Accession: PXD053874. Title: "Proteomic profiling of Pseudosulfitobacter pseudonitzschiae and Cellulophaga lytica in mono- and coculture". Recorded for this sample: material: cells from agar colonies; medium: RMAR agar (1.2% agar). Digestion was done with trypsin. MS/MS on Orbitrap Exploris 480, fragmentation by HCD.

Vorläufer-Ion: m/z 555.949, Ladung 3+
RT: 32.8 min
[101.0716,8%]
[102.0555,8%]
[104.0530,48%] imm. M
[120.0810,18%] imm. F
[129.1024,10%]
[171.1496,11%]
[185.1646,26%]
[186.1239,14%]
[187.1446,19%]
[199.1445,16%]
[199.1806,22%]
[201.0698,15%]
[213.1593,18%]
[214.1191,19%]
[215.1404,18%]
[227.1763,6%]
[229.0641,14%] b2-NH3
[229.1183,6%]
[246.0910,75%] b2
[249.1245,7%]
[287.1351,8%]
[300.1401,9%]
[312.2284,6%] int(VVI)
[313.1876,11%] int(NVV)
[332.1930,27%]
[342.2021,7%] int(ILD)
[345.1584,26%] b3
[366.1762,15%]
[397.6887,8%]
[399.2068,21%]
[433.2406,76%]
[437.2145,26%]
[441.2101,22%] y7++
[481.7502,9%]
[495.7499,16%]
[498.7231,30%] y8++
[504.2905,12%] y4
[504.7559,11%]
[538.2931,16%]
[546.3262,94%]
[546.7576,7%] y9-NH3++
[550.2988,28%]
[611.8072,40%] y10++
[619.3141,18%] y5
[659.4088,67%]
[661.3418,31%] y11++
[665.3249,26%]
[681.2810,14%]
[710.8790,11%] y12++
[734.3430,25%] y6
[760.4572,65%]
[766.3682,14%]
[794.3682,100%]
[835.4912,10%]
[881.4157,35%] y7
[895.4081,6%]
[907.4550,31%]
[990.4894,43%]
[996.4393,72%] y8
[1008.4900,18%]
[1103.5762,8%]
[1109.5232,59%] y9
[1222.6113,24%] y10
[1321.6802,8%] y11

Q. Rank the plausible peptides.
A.
  MNVVILDFDDNKSR, probability 0.99

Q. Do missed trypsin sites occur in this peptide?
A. 1 skipped, after K12.

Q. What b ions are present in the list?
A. b2 and b3.